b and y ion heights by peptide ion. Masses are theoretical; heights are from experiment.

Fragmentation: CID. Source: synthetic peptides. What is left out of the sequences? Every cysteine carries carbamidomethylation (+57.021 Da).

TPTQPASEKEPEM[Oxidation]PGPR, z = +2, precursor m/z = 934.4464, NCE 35
272.172	3	y2
300.155	10	b3
329.193	10	y3
426.246	183	y4
428.214	189	b4
525.267	7	b5
528.761	8	y9²⁺
535.262	1	b10²⁺
573.281	224	y5
596.304	71	b6
636.798	30	y11²⁺
648.309	13	b12²⁺
672.317	20	y12²⁺
683.336	21	b7
702.324	28	y6
720.843	577	y13²⁺
770.353	9	b14²⁺
784.872	200	y14²⁺
799.377	984	y7
812.378	117	b8
835.396	773	y15²⁺
847.391	24	b16²⁺
883.923	123	y16²⁺
928.419	5	y8
940.473	57	b9
1056.514	369	y9
1069.516	470	b10
1166.569	17	b11
1185.557	138	y10
1272.589	206	y11
1295.611	215	b12
1343.626	91	y12
1440.679	999	y13
1442.647	145	b13
1568.737	26	y14
1596.721	6	b15
1669.785	24	y15
1693.774	3	b16

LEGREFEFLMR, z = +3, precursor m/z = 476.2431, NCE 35
175.119	9	y1
210.125	4	y3²⁺
228.632	1	b4²⁺
243.134	93	b2
283.660	38	y4²⁺
293.153	1	b5²⁺
300.155	1	b3
306.159	81	y2
348.181	4	y5²⁺
366.687	18	b6²⁺
419.243	93	y3
421.715	9	y6²⁺
431.209	105	b7²⁺
456.257	5	b4
486.236	2	y7²⁺
504.743	38	b8²⁺
561.285	18	b9²⁺
564.287	6	y8²⁺
566.312	151	y4
585.299	16	b5
592.798	999	y9²⁺
626.805	5	b10²⁺
657.319	389	y10²⁺
695.354	31	y5
732.367	23	b6
842.423	2	y6
861.410	35	b7
971.466	1	y7
1008.479	13	b8

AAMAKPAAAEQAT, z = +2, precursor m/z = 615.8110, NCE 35
191.103	12	y2
274.122	43	b3
285.657	1	b6²⁺
319.161	28	y3
321.176	1	b7²⁺
345.159	112	b4
392.213	6	b9²⁺
443.735	1	y9²⁺
448.204	45	y4
456.734	101	b10²⁺
473.254	140	b5
479.254	10	y10²⁺
519.241	52	y5
520.763	319	b11²⁺
544.774	126	y11²⁺
556.282	999	b12²⁺
570.307	26	b6
580.292	7	y12²⁺
590.278	28	y6
641.344	74	b7
661.315	3	y7
712.381	132	b8
758.368	213	y8
783.418	172	b9
886.463	58	y9
912.461	195	b10
957.500	40	y10
1040.519	113	b11
1088.541	7	y11
1111.556	7	b12
1159.578	1	y12